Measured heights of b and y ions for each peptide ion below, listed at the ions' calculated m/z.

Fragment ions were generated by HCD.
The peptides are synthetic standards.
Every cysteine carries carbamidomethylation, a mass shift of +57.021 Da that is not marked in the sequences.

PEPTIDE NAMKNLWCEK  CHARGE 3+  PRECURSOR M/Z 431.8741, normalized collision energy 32
147.113	36 "y1"
186.087	9 "b2"
218.597	2 "y3++"
276.155	15 "y2"
311.636	1 "y4++"
368.178	1 "y5++"
436.186	100 "y3"
445.223	2 "b4"
489.247	19 "y7++"
554.768	7 "y8++"
559.266	5 "b5"
574.255	2 "b9++"
590.286	3 "y9++"
622.265	59 "y4"
735.349	15 "y5"
849.392	26 "y6"
977.487	8 "y7"

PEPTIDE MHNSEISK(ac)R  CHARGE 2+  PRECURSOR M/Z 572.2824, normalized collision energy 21
175.119	5 "y1"
269.107	92 "b2"
345.224	1 "y2"
383.150	17 "b3"
432.257	12 "y3"
470.182	5 "b4"
506.762	59 "y8++"
545.341	15 "y4"
599.224	10 "b5"
674.383	8 "y5"
712.308	9 "b6"
761.415	27 "y6"
875.458	100 "y7"
969.446	2 "b8"
1012.517	5 "y8"

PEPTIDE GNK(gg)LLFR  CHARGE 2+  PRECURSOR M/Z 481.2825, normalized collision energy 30
172.072	9 "b2"
175.119	25 "y1"
322.187	54 "y2"
395.750	20 "y5++"
414.210	21 "b3"
435.271	78 "y3"
452.772	17 "y6++"
527.294	7 "b4"
548.355	100 "y4"
640.378	5 "b5"
787.446	1 "b6"
790.493	34 "y5"
904.536	1 "y6"

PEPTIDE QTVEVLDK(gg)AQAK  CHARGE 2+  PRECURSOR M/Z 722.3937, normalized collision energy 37
147.113	37 "y1"
218.150	34 "y2"
230.114	35 "b2"
329.182	45 "b3"
346.208	29 "y3"
417.246	70 "y4"
458.225	12 "b4"
659.383	59 "y5"
774.410	76 "y6"
887.495	100 "y7"
986.563	52 "y8"
1115.605	38 "y9"
1214.674	27 "y10"

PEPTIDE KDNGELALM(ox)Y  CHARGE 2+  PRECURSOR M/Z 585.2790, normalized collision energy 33
182.081	69 "y1"
244.129	7 "b2"
329.117	53 "y2"
329.164	6 "b6++"
358.172	3 "b3"
364.682	9 "b7++"
421.224	4 "b8++"
442.201	10 "y3"
544.236	12 "b5"
626.322	4 "y5"
657.320	26 "b6"
728.357	100 "b7"
841.441	95 "b8"
988.477	13 "b9"

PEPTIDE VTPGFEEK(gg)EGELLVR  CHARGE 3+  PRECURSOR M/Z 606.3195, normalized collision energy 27
175.119	3 "y1"
201.123	16 "b2"
274.187	4 "y2"
387.271	6 "y3"
500.355	9 "y4"
529.304	3 "y8++"
593.825	1 "y9++"
629.398	4 "y5"
686.420	17 "y6"
731.880	3 "y11++"
760.391	4 "y12++"
808.918	100 "y13++"
815.462	9 "y7"
859.441	3 "y14++"
1057.600	3 "y8"
1186.643	2 "y9"

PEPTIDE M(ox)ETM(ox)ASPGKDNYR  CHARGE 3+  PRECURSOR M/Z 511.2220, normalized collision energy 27
175.119	1 "y1"
277.085	23 "b2"
338.182	1 "y2"
348.177	3 "y5++"
376.688	4 "y6++"
378.133	4 "b3"
425.214	78 "y7++"
452.225	8 "y3"
468.730	33 "y8++"
504.249	26 "y9++"
525.168	3 "b4"
567.252	19 "y4"
577.767	32 "y10++"
596.205	3 "b5"
628.290	100 "y11++"
683.237	3 "b6"
692.812	26 "y12++"
695.347	3 "y5"
752.369	8 "y6"
849.421	25 "y7"
936.453	4 "y8"
1007.490	3 "y9"

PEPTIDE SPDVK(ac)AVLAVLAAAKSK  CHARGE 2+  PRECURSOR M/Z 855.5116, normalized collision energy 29
147.113	5 "y1"
185.092	7 "b2"
234.145	18 "y2"
300.119	91 "b3"
362.240	20 "y3"
399.187	61 "b4"
433.277	22 "y4"
504.314	20 "y5"
569.293	64 "b5"
575.351	32 "y6"
640.330	47 "b6"
656.422	8 "y13++"
688.435	28 "y7"
705.956	15 "y14++"
739.398	48 "b7"
763.469	6 "y15++"
787.504	47 "y8"
811.996	9 "y16++"
852.483	17 "b8"
858.541	69 "y9"
923.520	19 "b9"
971.625	74 "y10"
1022.588	24 "b10"
1070.693	61 "y11"
1141.730	100 "y12"
1311.836	91 "y13"
1410.904	9 "y14"

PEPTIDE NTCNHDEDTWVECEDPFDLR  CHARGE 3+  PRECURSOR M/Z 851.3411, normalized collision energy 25
175.119	12 "y1"
288.203	28 "y2"
324.179	7 "y5++"
403.230	4 "y3"
526.229	21 "y8++"
544.191	4 "b9++"
550.298	4 "y4"
590.751	18 "y9++"
637.231	51 "b10++"
640.285	12 "y10++"
647.351	83 "y5"
686.765	21 "b11++"
733.324	6 "y11++"
742.257	4 "b6"
751.286	16 "b12++"
762.378	50 "y6"
831.301	4 "b13++"
891.421	38 "y7"
895.823	6 "b14++"
986.327	11 "b8"
1051.451	67 "y8"
1087.375	46 "b9"
1180.494	100 "y9"
1273.454	43 "b10"
1279.562	11 "y10"
1372.522	30 "b11"
1501.565	12 "b12"

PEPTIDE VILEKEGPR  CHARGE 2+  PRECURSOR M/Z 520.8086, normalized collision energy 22
213.160	44 "b2"
272.172	2 "y2"
326.244	11 "b3"
329.193	19 "y3"
414.732	100 "y7++"
455.286	10 "b4"
458.236	17 "y4"
471.274	30 "y8++"
583.381	4 "b5"
586.331	19 "y5"
712.424	10 "b6"
715.373	27 "y6"
828.457	70 "y7"
941.541	2 "y8"